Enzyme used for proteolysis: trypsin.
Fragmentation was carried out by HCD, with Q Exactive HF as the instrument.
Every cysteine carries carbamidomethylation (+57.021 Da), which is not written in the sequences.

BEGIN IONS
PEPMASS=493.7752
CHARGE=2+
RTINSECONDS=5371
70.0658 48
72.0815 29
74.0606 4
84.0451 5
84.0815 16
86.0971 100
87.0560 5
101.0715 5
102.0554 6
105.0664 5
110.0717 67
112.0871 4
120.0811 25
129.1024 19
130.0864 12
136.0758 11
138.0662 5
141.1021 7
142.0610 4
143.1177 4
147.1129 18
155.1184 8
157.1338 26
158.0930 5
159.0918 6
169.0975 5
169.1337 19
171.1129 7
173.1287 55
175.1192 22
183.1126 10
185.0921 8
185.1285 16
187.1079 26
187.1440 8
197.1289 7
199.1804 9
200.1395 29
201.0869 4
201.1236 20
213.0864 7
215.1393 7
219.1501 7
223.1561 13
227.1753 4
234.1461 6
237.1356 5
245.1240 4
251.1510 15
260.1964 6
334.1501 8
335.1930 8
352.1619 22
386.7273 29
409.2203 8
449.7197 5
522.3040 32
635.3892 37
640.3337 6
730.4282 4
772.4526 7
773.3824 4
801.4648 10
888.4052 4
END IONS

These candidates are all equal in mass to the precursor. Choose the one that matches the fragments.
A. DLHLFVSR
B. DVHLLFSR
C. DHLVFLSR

B = DVHLLFSR.

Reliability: 0.99
Annotation:
Imm-V: 72.0815
Imm-L/I: 86.0971
Imm-H: 110.0717
Imm-R-NH3: 112.0871
Imm-F: 120.0811
y1-NH3: 158.0930
y1: 175.1192
a2: 187.1079
LL-CO internal: 199.1804
HL-CO internal: 223.1561
LL internal: 227.1753
VH internal: 237.1356
y2-NH3: 245.1240
HL internal: 251.1510
b3-H2O: 334.1501
b3: 352.1619
y6 2+: 386.7273
y3: 409.2203
y4: 522.3040
y5: 635.3892
y6: 772.4526